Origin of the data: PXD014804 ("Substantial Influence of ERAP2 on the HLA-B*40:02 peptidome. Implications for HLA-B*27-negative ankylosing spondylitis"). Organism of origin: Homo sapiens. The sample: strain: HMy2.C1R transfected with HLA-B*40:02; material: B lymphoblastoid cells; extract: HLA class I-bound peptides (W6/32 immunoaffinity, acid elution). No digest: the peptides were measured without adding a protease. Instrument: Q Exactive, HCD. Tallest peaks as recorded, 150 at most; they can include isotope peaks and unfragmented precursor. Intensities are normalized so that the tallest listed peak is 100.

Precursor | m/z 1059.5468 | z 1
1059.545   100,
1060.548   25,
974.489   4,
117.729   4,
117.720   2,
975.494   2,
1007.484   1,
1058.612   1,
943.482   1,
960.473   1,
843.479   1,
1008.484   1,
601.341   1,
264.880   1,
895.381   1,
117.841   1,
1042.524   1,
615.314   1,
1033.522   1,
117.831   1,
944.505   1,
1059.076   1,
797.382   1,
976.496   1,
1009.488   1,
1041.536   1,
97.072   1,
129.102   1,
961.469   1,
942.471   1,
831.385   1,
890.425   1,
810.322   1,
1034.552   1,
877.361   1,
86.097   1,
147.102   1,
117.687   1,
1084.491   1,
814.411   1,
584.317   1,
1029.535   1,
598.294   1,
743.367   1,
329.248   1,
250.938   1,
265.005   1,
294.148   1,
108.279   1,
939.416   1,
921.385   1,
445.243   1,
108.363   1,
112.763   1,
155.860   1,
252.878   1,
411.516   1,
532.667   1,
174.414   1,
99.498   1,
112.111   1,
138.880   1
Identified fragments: y4 at 445.24; y5 at 601.34; y7 at 843.48; b5 at 615.31; b6 at 743.37; b7 at 814.41; b8 at 942.47; y5-NH3 at 584.32; b7-NH3 at 797.38; precursor-H2O at 1041.54; precursor-NH3 at 1042.52; precursor at 1059.55; imm(L/I) at 86.10; precursor isotope at 1060.55
Candidate peptides: {"SEIERQAQV": "99%"}
Precursor mass error: +3.7 ppm
Matched intensity: 82%
From protein: ADP-ribosylation factor GTPase-activating protein 2 (ARFGAP2, Q8N6H7)
Species: Homo sapiens
Measured neutral mass: 1058.540 Da
Order not shown by the fragments: S1-E2, I3-E4